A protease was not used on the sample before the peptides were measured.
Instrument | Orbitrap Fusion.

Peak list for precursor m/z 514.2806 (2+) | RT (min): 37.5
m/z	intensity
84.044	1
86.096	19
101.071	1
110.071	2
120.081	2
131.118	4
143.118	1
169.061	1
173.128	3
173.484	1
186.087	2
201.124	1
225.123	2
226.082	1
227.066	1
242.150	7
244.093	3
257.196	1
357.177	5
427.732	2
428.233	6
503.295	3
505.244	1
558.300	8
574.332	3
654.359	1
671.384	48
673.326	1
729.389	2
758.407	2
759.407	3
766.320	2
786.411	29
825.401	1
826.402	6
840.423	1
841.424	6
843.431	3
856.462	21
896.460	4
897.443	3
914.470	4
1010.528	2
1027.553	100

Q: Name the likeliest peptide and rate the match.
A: IQDPASQRL
Certainty: very high, 99%
Runners-up: n/a

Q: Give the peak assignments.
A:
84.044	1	Imm-Q-NH3
86.096	19	Imm-L/I
101.071	1	Imm-Q
110.071	2	?
120.081	2	?
131.118	4	?
143.118	1	?
169.061	1	?
173.128	3	?
173.484	1	?
186.087	2	?
201.124	1	?
225.123	2	b2-NH3
226.082	1	?
227.066	1	?
242.150	7	b2
244.093	3	?
257.196	1	?
357.177	5	b3
427.732	2	?
428.233	6	?
503.295	3	y4
505.244	1	?
558.300	8	?
574.332	3	y5
654.359	1	y6-NH3
671.384	48	y6
673.326	1	?
729.389	2	?
758.407	2	?
759.407	3	?
766.320	2	?
786.411	29	y7
825.401	1	?
826.402	6	?
840.423	1	?
841.424	6	?
843.431	3	?
856.462	21	?
896.460	4	b8
897.443	3	y8-NH3
914.470	4	y8
1010.528	2	?
1027.553	100	precursor

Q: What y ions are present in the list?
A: y4, y5, y6, y7 and y8.

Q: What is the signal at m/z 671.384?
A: m/z 671.384, ion y6, the last 6 residues (PASQRL), charge 1+.

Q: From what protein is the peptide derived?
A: NAD kinase (NADK, O95544), residues 90 to 98.